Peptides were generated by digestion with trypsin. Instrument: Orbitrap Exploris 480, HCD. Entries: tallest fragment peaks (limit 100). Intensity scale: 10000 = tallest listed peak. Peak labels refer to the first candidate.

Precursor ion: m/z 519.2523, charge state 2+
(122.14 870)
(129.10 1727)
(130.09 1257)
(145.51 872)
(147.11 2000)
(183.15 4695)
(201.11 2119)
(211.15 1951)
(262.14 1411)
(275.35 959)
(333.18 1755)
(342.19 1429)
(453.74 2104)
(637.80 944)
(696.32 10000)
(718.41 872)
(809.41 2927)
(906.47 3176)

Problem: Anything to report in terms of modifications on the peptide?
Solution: No.

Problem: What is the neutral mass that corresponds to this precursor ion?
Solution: 1036.490 Da, which is the difference m/z − 1.00728 multiplied by 2.

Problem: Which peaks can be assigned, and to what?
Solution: y1 (147.11); y2 (262.14); y3 (333.18); y6 (696.32); y7 (809.41); y8 (906.47); y8(2+) (453.74); b3 (342.19); y1-H2O (129.10); y1-NH3 (130.09); a2 (201.11); internal PI-CO (183.15); internal PI (211.15)

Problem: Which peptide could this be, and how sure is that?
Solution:
* MPIYEAADK (prob. 99%)

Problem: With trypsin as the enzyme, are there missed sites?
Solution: Zero missed sites.

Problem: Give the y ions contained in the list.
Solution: y1, y2, y3, y6, y7 and y8.

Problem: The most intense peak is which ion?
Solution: The peak at m/z 696.32 comes from y6, that is, the last 6 residues (YEAADK), charge 1+.